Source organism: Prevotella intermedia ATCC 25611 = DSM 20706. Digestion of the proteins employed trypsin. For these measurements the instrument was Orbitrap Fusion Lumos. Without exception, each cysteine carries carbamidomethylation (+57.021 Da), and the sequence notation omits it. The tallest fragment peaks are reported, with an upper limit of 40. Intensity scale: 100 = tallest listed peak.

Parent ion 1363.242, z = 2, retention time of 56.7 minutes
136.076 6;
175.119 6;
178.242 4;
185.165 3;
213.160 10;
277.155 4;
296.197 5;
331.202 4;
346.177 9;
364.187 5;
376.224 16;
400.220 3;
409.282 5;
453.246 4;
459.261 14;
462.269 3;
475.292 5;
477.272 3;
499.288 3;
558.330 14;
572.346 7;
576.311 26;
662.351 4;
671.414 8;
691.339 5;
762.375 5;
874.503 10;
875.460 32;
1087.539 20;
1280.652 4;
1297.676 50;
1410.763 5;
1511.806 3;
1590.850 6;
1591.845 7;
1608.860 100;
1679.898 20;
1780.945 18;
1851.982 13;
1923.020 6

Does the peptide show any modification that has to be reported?
No, nothing to report.

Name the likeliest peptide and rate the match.
VIYVTINAATAPTLPLPDLADNSSLR
Estimated confidence: 99%

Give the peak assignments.
175.119 y1+, 462.269 y4+, 576.311 y5+, 691.339 y6+, 762.375 y7+, 875.460 y8+, 1087.539 y10+, 1297.676 y12+, 1410.763 y13+, 1511.806 y14+, 1608.860 y15+, 1679.898 y16+, 1780.945 y17+, 1851.982 y18+, 1923.020 y19+, 213.160 b2+, 376.224 b3+, 475.292 b4+, 874.503 b8+, 1280.652 y12-NH3+, 1590.850 y15-H2O+, 1591.845 y15-NH3+, 558.330 b5-H2O+, 671.414 b6-H2O+, 185.165 a2+, 277.155 IY internal, 346.177 YVT-H2O internal, 364.187 YVT internal, 400.220 TINA internal, 477.272 IYVT internal, 136.076 Imm-Y

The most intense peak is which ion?
Identity of m/z 1608.860: y15+ - the last 15 residues (PTLPLPDLADNSSLR), charge 1+.

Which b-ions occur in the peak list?
b2, b3, b4 and b8.

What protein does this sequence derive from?
PASTA domain-containing protein (CTI18_03690, A0A0S3UKE7), residues 103 to 128; number of other genes with the same peptide: 6.